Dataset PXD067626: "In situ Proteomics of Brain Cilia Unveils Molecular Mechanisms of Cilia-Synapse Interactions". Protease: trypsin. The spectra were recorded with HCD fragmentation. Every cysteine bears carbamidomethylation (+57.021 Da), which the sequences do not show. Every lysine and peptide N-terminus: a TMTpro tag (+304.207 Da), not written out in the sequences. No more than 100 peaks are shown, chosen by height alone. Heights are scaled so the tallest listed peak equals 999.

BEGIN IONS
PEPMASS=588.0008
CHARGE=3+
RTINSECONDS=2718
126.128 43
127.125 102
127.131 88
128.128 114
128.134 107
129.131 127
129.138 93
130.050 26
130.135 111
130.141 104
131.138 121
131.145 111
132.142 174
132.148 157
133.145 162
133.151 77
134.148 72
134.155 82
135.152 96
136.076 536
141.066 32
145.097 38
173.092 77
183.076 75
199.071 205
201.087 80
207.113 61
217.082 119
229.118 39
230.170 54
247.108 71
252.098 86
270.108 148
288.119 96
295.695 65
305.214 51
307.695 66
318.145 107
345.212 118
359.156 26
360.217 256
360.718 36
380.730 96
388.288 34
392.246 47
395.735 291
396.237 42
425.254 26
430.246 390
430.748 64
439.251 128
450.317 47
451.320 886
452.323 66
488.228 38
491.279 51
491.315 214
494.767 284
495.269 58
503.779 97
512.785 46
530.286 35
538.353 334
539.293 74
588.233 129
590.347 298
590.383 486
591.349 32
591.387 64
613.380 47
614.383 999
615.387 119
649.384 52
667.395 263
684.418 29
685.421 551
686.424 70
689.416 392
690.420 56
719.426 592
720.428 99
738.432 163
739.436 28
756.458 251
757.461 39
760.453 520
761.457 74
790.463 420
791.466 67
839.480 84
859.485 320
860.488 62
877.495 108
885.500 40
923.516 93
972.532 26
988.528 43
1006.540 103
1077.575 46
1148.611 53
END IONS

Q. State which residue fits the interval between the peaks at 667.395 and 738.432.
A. Difference 71.037, in line with alanine (A) (residue mass 71.037).

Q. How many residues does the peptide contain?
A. It contains 11 residues.

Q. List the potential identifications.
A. DAVVAYTAESK
Reliability: 99%

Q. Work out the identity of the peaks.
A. 451.32 (y1); 136.08 (immonium Y); 760.45 (b5); 689.42 (b4); 538.35 (y2); 590.35 (b3); 667.40 (y3); 132.14 (tag reporter); 738.43 (y4); 133.15 (tag reporter); 132.15 (tag reporter); 270.11 (AES-H2O internal); 129.13 (tag reporter); 131.14 (tag reporter); 128.13 (tag reporter); 130.14 (tag reporter); 131.15 (tag reporter); 128.13 (tag reporter); 130.14 (tag reporter); 127.13 (tag reporter); 288.12 (AES internal); 135.15 (tag reporter); 129.14 (tag reporter); 923.52 (b6); 127.13 (tag reporter); 839.48 (y5); 134.16 (tag reporter); 133.15 (tag reporter); 761.46 (b5 iso1); 134.15 (tag reporter); 452.32 (y1 iso1); 690.42 (b4 iso1); 649.38 (y3-H2O); 305.21 (tag ion); 491.28 (b2); 392.25 (a1); 126.13 (tag reporter); 591.35 (b3 iso1); 739.44 (y4 iso1)